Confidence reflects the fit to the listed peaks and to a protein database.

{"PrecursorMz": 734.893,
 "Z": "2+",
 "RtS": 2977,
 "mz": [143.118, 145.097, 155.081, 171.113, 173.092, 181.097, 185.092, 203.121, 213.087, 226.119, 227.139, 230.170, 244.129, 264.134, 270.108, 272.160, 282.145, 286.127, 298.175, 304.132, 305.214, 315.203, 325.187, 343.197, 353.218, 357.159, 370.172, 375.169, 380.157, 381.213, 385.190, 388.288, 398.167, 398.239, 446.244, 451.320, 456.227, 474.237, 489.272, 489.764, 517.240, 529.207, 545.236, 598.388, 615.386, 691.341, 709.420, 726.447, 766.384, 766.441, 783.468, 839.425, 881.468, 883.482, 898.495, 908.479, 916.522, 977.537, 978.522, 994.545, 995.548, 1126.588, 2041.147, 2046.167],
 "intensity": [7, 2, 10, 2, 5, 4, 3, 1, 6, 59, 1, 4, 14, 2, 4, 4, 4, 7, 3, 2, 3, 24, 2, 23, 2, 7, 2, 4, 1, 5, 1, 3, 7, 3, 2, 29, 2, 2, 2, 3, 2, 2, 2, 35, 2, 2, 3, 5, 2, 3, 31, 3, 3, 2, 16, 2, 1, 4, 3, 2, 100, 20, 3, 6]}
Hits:
#1 ATAVMPDGQFK[TMTpro]	very strong, 99%
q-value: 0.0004
Neutral mass: 1467.771 Da
Order not shown by the fragments: A1-T2
Peak annotations:
AV-CO internal: 143.118
a2: 145.097
b2-H2O: 155.081
AV internal: 171.113
b2: 173.092
PD-CO internal: 185.092
PD internal: 213.087
b3-H2O: 226.119
b3: 244.129
PDG internal: 270.108
TAV internal: 272.160
tag ion: 305.214
a4: 315.203
b4-H2O: 325.187
b4: 343.197
PDGQ internal: 398.167
a5: 446.244
y1: 451.320
b5-H2O: 456.227
b5: 474.237
y6-H2O(2+): 489.272
y6-NH3(2+): 489.764
PDGQF internal: 545.236
y2: 598.388
y3-NH3: 709.420
y3: 726.447
y4-NH3: 766.441
y4: 783.468
y5-NH3: 881.468
y5: 898.495
y6-H2O: 977.537
y6-NH3: 978.522
y6: 995.548
y7: 1126.588

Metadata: The biological source of the sample is Rattus norvegicus. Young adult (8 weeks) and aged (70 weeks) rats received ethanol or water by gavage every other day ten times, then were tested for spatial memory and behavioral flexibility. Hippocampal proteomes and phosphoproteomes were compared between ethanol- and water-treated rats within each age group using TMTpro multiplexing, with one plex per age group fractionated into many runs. Sample conditions: material: hippocampus; time: young adult (8 weeks old at start); tmt mix: ethanol gavage and water gavage rats; fraction: 18. Digestion was done with trypsin. The data come from Q Exactive HF.